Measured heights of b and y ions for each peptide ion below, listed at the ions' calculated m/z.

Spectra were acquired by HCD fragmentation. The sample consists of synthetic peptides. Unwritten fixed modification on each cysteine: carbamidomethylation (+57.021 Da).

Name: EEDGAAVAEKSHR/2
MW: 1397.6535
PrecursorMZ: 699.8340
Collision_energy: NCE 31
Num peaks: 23
175.119 200 y1+
259.092 70 b2+
312.178 80 y2+
374.119 30 b3+
399.210 250 y3+
413.730 70 y7++
431.141 60 b4+
449.249 120 y8++
484.767 80 y9++
502.178 90 b5+
513.278 340 y10++
527.305 260 y4+
570.791 340 y11++
573.215 150 b6+
635.313 150 y12++
656.347 270 y5+
672.284 70 b7+
727.385 999 y6+
826.453 579 y7+
897.490 589 y8+
968.527 110 y9+
1025.549 140 y10+
1140.576 230 y11+

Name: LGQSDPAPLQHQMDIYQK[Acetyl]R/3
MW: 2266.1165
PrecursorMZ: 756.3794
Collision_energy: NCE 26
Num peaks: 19
171.113 20 b2+
175.119 10 y1+
299.171 80 b3+
386.203 20 b4+
501.230 100 b5+
630.811 20 y9++
636.346 50 y4+
749.430 40 y5+
751.383 20 y11++
799.909 430 y12++
835.428 60 y13++
864.457 20 y6+
883.954 999 y14++
941.467 160 y15++
984.983 250 y16++
995.498 50 y7+
1077.523 90 y18++
1123.556 60 y8+
1260.615 60 y9+

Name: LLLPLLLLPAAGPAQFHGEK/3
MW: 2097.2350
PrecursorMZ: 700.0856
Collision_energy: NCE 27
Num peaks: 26
227.175 999 b2+
333.177 40 y3+
340.259 220 b3+
437.312 380 b4+
457.230 110 y8++
485.741 80 y9++
521.259 40 y10++
550.396 490 b5+
605.304 559 y12++
617.304 30 y5+
661.846 220 y13++
663.480 130 b6+
718.388 140 y14++
774.930 220 y15++
776.564 60 b7+
831.472 80 y16++
879.999 709 y17++
913.453 130 y8+
936.541 140 y18++
970.474 150 y9+
1041.511 60 y10+
1112.548 50 y11+
1209.601 729 y12+
1322.685 90 y13+
1435.769 30 y14+
1548.853 30 y15+

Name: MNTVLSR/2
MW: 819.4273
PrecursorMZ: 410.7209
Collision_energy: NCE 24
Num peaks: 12
175.119 50 y1+
237.655 20 y4++
246.091 400 b2+
262.151 140 y2+
288.179 20 y5++
345.201 10 y6++
347.138 140 b3+
375.235 689 y3+
446.207 10 b4+
474.303 420 y4+
575.351 999 y5+
689.394 649 y6+

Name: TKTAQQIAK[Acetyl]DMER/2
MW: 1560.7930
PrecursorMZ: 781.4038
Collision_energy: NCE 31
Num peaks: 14
175.119 270 y1+
230.150 480 b2+
331.198 110 b3+
435.202 260 y3+
550.229 120 y4+
720.334 110 y5+
730.880 100 y12++
771.436 90 b7+
791.372 729 y6+
904.456 569 y7+
1032.514 579 y8+
1160.573 599 y9+
1231.610 679 y10+
1332.658 999 y11+

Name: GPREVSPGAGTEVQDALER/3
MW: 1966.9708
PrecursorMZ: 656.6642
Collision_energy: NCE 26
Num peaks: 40
175.119 100 y1+
304.162 130 y2+
362.193 20 b7++
366.188 100 y6++
390.704 80 b8++
415.722 110 y7++
417.246 130 y3+
426.222 350 b9++
454.733 260 b10++
480.243 50 y8++
488.283 190 y4+
505.257 360 b11++
530.767 90 y9++
539.294 110 b5+
559.278 40 y10++
569.778 569 b12++
594.796 10 y11++
603.310 500 y5+
619.312 310 b13++
626.326 460 b6+
671.833 270 y13++
683.341 120 b14++
715.350 50 y14++
731.368 999 y6+
740.855 60 b15++
776.374 40 b16++
780.400 160 b8+
830.437 819 y7+
832.916 40 b17++
851.437 380 b9+
897.437 20 b18++
908.458 230 b10+
959.479 440 y8+
1009.506 110 b11+
1060.527 100 y9+
1117.548 150 y10+
1138.549 200 b12+
1188.585 10 y11+
1237.617 40 b13+
1245.607 20 y12+

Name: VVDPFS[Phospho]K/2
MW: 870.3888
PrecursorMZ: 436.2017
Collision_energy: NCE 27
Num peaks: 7
147.113 569 y1+
199.144 999 b2+
314.111 110 y2+
314.171 320 b3+
558.232 789 y4+
673.259 909 y5+
772.328 280 y6+